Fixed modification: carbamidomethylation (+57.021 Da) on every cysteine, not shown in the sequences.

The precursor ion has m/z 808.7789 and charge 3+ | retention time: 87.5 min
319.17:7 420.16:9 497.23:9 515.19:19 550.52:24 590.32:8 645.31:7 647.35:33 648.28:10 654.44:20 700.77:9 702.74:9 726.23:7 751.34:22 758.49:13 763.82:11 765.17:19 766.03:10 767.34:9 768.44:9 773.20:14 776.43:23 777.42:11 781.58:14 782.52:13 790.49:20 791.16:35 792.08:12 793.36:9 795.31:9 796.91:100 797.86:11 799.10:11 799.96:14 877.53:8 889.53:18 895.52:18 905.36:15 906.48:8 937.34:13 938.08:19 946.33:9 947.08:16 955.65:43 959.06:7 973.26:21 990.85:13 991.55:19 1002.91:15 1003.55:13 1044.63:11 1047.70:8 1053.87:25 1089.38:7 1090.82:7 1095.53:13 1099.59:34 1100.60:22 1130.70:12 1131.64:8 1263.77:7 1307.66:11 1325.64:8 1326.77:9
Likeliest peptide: GDGTLAPVAIELSTPLLEGGLTTAK
Confidence: firm, 99%
Modifications: none | Chemical formula: C107H182N26O37 | Calculated monoisotopic mass: 2423.3159 Da | Matched intensity: 44% | Backbone bonds with an ion: 12 of 24 | Precursor neutral mass: 2423.315 Da
Identified fragments: y3 (319.17) | y4 (420.16) | b6-H2O (497.23) | b6 (515.19) | y11²⁺ (550.52) | y6 (590.32) | y7 (647.35) | y7 iso1 (648.28) | b14-H2O²⁺ (654.44) | y14²⁺ (700.77) | y8 (776.43) | y8 iso1 (777.42) | b10-H2O (877.53) | y9 (889.53) | b10 (895.52) | y19²⁺ (955.65) | y20²⁺ (991.55) | b21²⁺ (1002.91) | b22-H2O²⁺ (1044.63) | y21²⁺ (1047.70) | b22²⁺ (1053.87) | y22-H2O²⁺ (1089.38) | y11 (1099.59) | y11 iso1 (1100.60) | b24-H2O²⁺ (1130.70) | b14-H2O (1307.66) | b14 (1325.64)

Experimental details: Digestion was done with trypsin. Fragmentation used: CID. Fragments were measured at unit resolution, so match them within 0.5 m/z.